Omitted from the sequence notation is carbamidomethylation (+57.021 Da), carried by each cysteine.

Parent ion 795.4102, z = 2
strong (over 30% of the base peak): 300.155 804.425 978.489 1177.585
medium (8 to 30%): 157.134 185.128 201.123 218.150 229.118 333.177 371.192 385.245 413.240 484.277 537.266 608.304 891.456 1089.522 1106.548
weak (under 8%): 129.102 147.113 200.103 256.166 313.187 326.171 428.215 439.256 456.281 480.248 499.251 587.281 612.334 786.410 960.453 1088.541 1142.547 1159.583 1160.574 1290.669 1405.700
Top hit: ALDIAQSSPVAGFDAK (confidence 99%)
Modified residues: none | Monoisotopic mass: 1588.8097 Da | Precursor mass error: -2.4 ppm | Share of listed intensity explained: 95% | Bonds covered: 13 of 15 | Observed mass: 1588.806 Da | Order not fixed by the main ion series: A1-L2, P9-V10
Peak labels:
y1-H2O+: 129.102
y1+: 147.113
a2+: 157.134
b2+: 185.128
int. AQ: 200.103
y2-NH3+: 201.123
y2+: 218.150
int. LD: 229.118
b3+: 300.155
int. IAQ: 313.187
y3+: 333.177
int. SSPV: 371.192
a4+: 385.245
b4+: 413.240
int. DIAQ: 428.215
a5+: 456.281
y4+: 480.248
b5+: 484.277
y5+: 537.266
int. PVAGFD: 587.281
y6+: 608.304
b6+: 612.334
y8+: 804.425
y9+: 891.456
y10+: 978.489
y11-H2O+: 1088.541
y11-NH3+: 1089.522
y11+: 1106.548
y12-H2O+: 1159.583
y12+: 1177.585
y13+: 1290.669
y14+: 1405.700

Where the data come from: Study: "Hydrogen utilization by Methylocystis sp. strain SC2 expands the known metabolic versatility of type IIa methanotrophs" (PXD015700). The origin of the sample is Methylocystis hydrogenophila. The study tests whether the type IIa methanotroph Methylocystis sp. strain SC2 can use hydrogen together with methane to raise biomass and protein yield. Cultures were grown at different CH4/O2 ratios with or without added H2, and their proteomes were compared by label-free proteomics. Experimental condition: strain: SC2; material: cells. Peptides were produced with trypsin as the protease. The mass spectrometer was Q Exactive.